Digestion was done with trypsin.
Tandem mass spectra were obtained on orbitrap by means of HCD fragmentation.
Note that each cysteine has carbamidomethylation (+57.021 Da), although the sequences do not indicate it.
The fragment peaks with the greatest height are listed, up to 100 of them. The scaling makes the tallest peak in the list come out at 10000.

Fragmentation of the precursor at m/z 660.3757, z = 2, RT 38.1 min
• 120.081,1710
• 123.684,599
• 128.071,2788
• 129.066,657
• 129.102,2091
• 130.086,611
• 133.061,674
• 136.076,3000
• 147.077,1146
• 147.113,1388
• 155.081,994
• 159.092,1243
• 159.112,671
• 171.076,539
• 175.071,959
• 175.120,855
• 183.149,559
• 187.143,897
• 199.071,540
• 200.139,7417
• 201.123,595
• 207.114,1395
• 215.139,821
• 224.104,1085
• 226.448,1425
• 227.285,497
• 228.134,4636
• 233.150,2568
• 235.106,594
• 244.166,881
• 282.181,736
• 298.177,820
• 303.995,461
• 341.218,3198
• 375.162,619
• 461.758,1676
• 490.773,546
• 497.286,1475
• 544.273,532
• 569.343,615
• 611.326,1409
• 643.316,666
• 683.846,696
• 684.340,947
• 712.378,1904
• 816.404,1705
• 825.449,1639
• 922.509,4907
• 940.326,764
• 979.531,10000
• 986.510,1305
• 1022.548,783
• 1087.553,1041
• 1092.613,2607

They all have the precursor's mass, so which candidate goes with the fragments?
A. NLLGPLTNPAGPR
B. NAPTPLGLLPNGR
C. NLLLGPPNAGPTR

A = NLLGPLTNPAGPR.

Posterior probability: 99%
Fragment annotation: 129.066 int. AG, 155.081 int. GP, 175.120 y1, 187.143 int. LT-CO, 200.139 a2, 215.139 int. LT, 228.134 b2, 341.218 b3, 461.758 y9^2, 497.286 y5, 611.326 y6, 712.378 y7, 825.449 y8, 922.509 y9, 979.531 y10, 1092.613 y11